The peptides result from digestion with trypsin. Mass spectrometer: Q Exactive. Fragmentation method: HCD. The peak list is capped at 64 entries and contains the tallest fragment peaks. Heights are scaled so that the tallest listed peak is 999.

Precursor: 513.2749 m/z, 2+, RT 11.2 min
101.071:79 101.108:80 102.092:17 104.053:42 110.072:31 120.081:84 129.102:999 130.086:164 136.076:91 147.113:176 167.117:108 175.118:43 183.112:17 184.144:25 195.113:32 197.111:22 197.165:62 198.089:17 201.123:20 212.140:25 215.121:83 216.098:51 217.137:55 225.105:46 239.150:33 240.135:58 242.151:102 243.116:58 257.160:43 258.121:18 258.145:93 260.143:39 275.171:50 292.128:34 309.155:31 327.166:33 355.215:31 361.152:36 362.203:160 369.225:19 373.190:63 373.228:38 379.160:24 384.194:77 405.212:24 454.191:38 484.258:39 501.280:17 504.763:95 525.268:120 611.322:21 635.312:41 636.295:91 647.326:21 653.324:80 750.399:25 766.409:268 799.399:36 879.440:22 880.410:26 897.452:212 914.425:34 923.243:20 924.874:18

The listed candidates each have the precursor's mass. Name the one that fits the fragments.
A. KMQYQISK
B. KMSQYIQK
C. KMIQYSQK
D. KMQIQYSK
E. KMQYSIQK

The answer is C, KMIQYSQK. Matched b and y ions: 5 for A, 6 for B, 12 for C, 7 for D and 6 for E.

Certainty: near certain, 99%
Peak identities: 147.113 [y1] | 275.171 [y2] | 362.203 [y3] | 525.268 [y4] | 653.324 [y5] | 327.166 [y5(2+)] | 766.409 [y6] | 897.452 [y7] | 260.143 [b2] | 373.228 [b3] | 501.280 [b4] | 879.440 [b7] | 129.102 [y1-18] | 130.086 [y1-17] | 257.160 [y2-18] | 258.145 [y2-17] | 635.312 [y5-18] | 636.295 [y5-17] | 243.116 [b2-17] | 355.215 [b3-18] | 484.258 [b4-17] | 647.326 [b5-17] | 101.108 [a1] | 504.763 [prec-17(2+)] | 216.098 [internal SQ] | 242.151 [internal IQ] | 292.128 [internal QY] | 361.152 [internal QYS-18] | 373.190 [internal MIQ] | 379.160 [internal QYS] | 405.212 [internal IQY] | 101.071 [immonium Q] | 104.053 [immonium M] | 136.076 [immonium Y]